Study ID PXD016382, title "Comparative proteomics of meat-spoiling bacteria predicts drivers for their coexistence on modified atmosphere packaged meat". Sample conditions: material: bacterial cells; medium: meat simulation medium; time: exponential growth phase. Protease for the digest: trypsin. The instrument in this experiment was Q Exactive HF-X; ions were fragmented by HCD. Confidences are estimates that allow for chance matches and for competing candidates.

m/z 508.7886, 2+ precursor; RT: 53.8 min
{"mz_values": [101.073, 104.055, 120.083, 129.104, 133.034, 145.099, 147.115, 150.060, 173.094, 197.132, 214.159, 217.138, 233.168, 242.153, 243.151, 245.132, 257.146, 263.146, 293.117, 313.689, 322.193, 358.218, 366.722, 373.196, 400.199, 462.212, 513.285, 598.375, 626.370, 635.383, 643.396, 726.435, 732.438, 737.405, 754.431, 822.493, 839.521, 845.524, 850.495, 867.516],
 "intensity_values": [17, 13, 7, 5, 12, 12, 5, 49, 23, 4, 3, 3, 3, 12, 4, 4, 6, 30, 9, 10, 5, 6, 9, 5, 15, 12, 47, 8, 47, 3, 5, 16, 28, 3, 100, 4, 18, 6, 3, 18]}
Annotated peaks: 150.06 y1+ +M, 263.15 y2+ +L, 400.20 b3+ +RNE, 513.29 b4+ +I, 257.15 b4++, 626.37 b5+ +L, 313.69 b5++, 754.43 b6+ +Q, 867.52 b7+ +L, 373.20 y3-H2O+, 737.41 b6-NH3+, 850.50 b7-NH3+, 598.38 a5+, 726.44 a6+, 839.52 a7+, 214.16 internal LQ-CO, 242.15 internal LQ, 101.07 immonium Q, 104.06 immonium M
Matches:
* RNEILQLM (0.98)
Modifications: none
Calculated monoisotopic mass: 1015.5485 Da
Intensity explained: 71%
Cleavages seen: 5 of 7
Precursor neutral mass: 1015.563 Da
Peptide ends: one end was not made by the enzyme
Residues the ladder does not order: R1-E3